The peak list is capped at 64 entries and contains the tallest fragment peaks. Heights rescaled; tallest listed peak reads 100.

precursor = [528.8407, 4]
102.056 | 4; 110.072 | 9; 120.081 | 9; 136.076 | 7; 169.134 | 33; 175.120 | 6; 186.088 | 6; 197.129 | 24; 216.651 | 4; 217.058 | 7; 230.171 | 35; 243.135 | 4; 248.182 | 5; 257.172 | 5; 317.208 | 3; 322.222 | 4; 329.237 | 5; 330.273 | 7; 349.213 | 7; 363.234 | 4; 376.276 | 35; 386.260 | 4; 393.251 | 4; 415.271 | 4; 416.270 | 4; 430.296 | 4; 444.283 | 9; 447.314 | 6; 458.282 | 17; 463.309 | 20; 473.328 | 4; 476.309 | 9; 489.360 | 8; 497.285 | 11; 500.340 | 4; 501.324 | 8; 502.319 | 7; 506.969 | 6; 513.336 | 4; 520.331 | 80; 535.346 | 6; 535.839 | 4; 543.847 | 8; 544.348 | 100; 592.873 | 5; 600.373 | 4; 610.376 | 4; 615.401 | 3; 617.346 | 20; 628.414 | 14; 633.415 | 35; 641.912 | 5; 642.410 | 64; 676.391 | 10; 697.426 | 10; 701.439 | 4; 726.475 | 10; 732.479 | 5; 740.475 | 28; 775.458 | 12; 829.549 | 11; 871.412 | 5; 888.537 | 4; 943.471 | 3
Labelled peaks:
- 376.28: y1 +K(tmt)
- 463.31: y2 +S
- 520.33: y3 +G
- 633.42: y4 +I
- 732.48: y5 +V
- 415.27: y6^2+ +P
- 513.34: y8^2+ +PV
- 416.27: b2 +(tmt)-SV
- 617.35: b4 +SN
- 544.35: b6^2+ +LK(tmt)
- 592.87: b7^2+ +P
- 642.41: b8^2+ +V
- 740.48: b10^2+ +PV
- 502.32: y3-H2O
- 615.40: y4-H2O
- 535.35: b6-H2O^2+
- 535.84: b6-NH3^2+
- 169.13: internal-PV-CO
- 197.13: internal-PV
- 393.25: internal-PVPV
- 230.17: tag ion
Proposed sequence: (tmt)-SVSNLK(tmt)PVPVIGSK(tmt)
Confidence in the match: very strong, 99%
PTMs: a TMT 6/10/11-plex tag on the N-terminus, a TMT 6/10/11-plex tag on K6 and a TMT 6/10/11-plex tag on K14
Precursor error: +2.4 ppm
Cleavages seen: 10 of 13
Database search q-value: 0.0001
Species: Rattus norvegicus
Measured neutral mass: 2111.334 Da

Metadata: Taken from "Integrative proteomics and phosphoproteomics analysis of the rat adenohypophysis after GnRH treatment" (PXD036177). The sample was prepared from Rattus norvegicus. The sample: material: adenohypophysis; multiplexed conditions: negative control and GnRH (gonadorelin) treated. Digest: trypsin. MS2 spectra: HCD, acquired on Q Exactive HF.